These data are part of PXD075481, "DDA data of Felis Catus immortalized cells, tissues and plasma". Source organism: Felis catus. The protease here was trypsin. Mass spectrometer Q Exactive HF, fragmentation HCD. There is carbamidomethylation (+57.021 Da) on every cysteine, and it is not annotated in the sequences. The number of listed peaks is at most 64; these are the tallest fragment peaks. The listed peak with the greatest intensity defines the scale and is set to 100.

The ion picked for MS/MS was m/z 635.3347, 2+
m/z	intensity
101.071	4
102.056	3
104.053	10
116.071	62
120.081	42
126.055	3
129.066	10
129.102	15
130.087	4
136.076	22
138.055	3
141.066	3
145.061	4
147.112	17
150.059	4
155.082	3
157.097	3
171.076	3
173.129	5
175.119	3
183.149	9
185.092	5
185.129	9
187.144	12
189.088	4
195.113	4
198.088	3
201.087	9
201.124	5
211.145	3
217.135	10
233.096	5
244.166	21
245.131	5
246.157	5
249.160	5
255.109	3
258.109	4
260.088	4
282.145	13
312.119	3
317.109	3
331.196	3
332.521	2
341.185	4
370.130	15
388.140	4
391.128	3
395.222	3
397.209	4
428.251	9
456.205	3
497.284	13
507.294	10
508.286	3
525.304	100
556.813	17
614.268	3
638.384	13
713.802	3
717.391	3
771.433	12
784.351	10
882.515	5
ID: AGSGDMLLPPSPK
Probability correct: 99%
Mods: none; Calculated monoisotopic mass: 1268.6435 Da; Error: +9.0 ppm; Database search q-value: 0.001; Protein: SEC7 domain-containing protein (ARFGEF3, A0ABI7WZY0); Species: Felis catus; Precursor neutral mass: 1268.655 Da
Annotated peaks: 147.112: y1; 244.166: y2; 331.196: y3; 428.251: y4; 525.304: y5; 638.384: y6; 882.515: y8; 129.066: b2; 388.140: b5; 129.102: y1-18; 130.087: y1-17; 507.294: y5-18; 508.286: y5-17; 198.088: b3-18; 255.109: b4-18; 370.130: b5-18; 614.268: b7-18; 101.071: a2; 260.088: int(SGD); 282.145: int(PPS); 317.109: int(GSGD); 391.128: int(SGDM); 104.053: imm(M)